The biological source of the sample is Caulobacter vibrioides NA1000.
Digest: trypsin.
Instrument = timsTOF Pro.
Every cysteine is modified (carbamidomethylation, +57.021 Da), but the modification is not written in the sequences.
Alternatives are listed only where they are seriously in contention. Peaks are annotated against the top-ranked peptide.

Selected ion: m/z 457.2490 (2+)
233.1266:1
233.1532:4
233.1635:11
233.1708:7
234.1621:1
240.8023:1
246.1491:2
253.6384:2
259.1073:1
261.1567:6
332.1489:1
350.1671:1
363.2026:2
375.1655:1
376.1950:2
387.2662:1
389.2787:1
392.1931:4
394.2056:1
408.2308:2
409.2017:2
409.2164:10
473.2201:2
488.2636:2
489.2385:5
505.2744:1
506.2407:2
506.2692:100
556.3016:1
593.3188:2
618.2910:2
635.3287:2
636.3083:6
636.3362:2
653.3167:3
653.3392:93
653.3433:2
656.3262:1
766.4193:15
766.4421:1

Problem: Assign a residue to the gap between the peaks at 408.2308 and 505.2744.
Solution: The peaks are 97.0436 apart, matching proline (P) with residue mass 97.0528.

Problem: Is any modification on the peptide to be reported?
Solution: Modifications to report: none.

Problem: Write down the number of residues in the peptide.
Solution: Residues: 7.

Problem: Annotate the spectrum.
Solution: 409.2164 = y(3) +YAR; 506.2692 = y(4) +P; 253.6384 = y(4)++; 653.3392 = y(5) +F; 766.4193 = y(6) +L; 261.1567 = b(2) +FL; 408.2308 = b(3) +F; 505.2744 = b(4) +P; 392.1931 = y(3)-NH3; 489.2385 = y(4)-NH3; 636.3083 = y(5)-NH3; 233.1635 = a(2)

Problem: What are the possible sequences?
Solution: FLFPYAR 99%

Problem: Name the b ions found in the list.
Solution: b2, b3 and b4.

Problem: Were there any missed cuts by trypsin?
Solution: Missed sites: 0.

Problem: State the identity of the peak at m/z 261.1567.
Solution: m/z 261.1567 = b(2); the first 2 residues (FL), charge 1+.

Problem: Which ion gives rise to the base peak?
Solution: m/z 506.2692 is assigned as y(4), that is, the last 4 residues (PYAR), charge 1+.